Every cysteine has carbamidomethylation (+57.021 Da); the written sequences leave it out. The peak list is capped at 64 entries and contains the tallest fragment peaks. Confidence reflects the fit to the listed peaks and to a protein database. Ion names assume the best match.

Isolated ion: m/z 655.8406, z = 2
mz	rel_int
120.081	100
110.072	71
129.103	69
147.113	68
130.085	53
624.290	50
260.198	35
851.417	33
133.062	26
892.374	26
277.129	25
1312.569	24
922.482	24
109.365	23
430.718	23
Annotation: 147.113 y1 | 260.198 y2 | 851.417 b7 | 129.103 y1-H2O | 130.085 y1-NH3 | 110.072 Imm-H | 120.081 Imm-F
Sequence: [-17.0265]-QVFEHLNAELK
P(correct): 0.90
Molecular formula: C60H91N15O18
Calculated mass: 1309.6667 Da
Mass error: -0.0 ppm
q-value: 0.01
Order not fixed by the main ion series: Q1-N7, A8-E9

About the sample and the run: Organisms in this study: Streptococcus pneumoniae TIGR4 and Streptococcus pneumoniae D39. Sample conditions: strain: TIGR4; genotype: wild type; material: cell lysate; extract: size-exclusion fractions 4-5, >10 kDa, SDS-PAGE band. The sample was digested using trypsin. Spectra from Q Exactive HF.